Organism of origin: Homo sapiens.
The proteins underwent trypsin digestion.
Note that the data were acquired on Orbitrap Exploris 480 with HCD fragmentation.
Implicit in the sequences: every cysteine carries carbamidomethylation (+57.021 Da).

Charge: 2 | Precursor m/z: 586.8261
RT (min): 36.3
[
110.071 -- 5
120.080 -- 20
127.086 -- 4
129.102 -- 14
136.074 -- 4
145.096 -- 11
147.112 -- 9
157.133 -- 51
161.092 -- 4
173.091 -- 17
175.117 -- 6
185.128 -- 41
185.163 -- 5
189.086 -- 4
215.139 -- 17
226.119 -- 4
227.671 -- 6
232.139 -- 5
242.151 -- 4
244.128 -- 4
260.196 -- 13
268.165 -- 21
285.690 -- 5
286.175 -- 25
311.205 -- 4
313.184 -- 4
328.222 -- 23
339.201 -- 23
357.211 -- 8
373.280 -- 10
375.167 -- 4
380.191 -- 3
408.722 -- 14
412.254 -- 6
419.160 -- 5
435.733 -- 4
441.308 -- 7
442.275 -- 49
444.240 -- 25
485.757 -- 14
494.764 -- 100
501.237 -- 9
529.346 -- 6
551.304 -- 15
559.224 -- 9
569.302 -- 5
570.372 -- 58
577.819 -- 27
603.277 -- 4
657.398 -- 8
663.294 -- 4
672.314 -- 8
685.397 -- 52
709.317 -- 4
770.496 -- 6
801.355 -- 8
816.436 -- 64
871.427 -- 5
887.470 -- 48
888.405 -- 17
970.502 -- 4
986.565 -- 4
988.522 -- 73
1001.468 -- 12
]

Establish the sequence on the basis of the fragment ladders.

Converting the precursor at m/z 586.8261 (2+) to neutral mass gives 1171.638 Da.

From the C-terminus, the y series, with water plus one proton (19.018) as its origin:
y1 175.117: +156.099 = R
y2 232.139: +57.022 = G
y4 442.275: +210.136 = a gap that fits L/I + P (order open)
y5 570.372: +128.097 = K
y6 685.397: +115.025 = D
y7 816.436: +131.039 = M
y8 887.470: +71.034 = A
y9 988.522: +101.052 = T
From the last y ion to the intact peptide (MH+): 184.12 = a gap that fits A + L/I (order open)

b series, read from the N-terminus, beginning at a proton (1.007):
b2 185.128: +184.121 = a gap that fits A + L/I (order open)
b3 286.175: +101.047 = T
b4 357.211: +71.036 = A
b6 603.277: +246.066 = a gap that fits D + M (order open)

Reading, N- to C-terminus: [184.121]TAMDK[210.136]GR (unresolved stretches are given as masses).

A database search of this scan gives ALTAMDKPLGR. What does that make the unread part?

184.121 = AL (calculated 184.121)
210.136 = PL (calculated 210.137)
Whole peptide: calculated 1171.638 Da, measured 1171.638.

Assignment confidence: 99%
Interpreted peaks: 494.764 is y9(2+), 988.522 is y9, 816.436 is y7, 570.372 is y5, 685.397 is y6, 157.133 is a2, 442.275 is y4, 887.470 is y8, 185.128 is b2, 577.819 is precursor-18(2+), 444.240 is y8(2+), 286.175 is b3, 339.201 is b4-18, 268.165 is b3-18, 173.091 is int(TA), 215.139 is int(LT), 551.304 is y10(2+), 408.722 is y7(2+), 485.757 is y9-18(2+), 145.096 is int(TA-28), 357.211 is b4, 175.117 is y1, 285.690 is y5(2+), 419.160 is int(TAMD), 232.139 is y2, 603.277 is b6, 970.502 is y9-18, 244.128 is int(DK), 375.167 is int(MDK)